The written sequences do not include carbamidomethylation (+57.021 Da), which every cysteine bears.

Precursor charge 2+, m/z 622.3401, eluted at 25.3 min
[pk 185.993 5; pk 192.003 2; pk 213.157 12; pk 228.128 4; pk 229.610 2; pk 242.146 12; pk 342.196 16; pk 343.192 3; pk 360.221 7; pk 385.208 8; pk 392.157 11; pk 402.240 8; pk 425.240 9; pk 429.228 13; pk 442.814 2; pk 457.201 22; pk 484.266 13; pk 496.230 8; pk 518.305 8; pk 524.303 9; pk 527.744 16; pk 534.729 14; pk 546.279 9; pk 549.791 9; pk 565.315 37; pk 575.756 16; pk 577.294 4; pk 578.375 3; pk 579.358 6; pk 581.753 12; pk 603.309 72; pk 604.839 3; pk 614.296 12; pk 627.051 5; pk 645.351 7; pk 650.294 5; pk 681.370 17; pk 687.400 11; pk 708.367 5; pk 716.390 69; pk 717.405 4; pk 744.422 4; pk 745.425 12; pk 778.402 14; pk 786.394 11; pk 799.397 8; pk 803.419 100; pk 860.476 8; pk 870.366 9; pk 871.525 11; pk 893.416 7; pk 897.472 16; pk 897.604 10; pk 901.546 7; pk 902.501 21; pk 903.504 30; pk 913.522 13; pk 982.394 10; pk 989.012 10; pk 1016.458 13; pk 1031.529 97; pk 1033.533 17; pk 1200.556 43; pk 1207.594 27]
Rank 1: LVEVSLGADNVK, 99%
Monoisotopic mass: 1242.6820 Da; Precursor mass error: -13.1 ppm; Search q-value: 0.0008; Protein match: Vacuolar protein sorting-associated protein (PDIGIT_LOCUS3501, A0A9W4U7I2); Location: 2017-2028; Taxon: Periconia digitata; Observed mass: 1242.666 Da; Termini: one end was not made by the enzyme; Residues whose order the peaks leave open: L1-V2, A8-D9, N10-K12
Fragment matches: 213.157 is b2+; 242.146 is int. LGA; 342.196 is b3+; 343.192 is y3-NH3+; 360.221 is y3+; 429.228 is int. EVSL; 546.279 is y5+; 603.309 is y6+; 716.390 is y7+; 786.394 is y8-NH3+; 803.419 is y8+; 902.501 is y9+; 1031.529 is y10+

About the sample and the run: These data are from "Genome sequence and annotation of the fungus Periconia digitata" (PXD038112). This sample is of Periconia digitata origin. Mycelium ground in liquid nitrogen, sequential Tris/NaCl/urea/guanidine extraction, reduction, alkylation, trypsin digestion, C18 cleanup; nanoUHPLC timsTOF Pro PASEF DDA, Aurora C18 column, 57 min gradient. Experimental condition: strain: Y3 (CNCM I-4278); material: mycelium. Digest: trypsin. Measured on timsTOF Pro.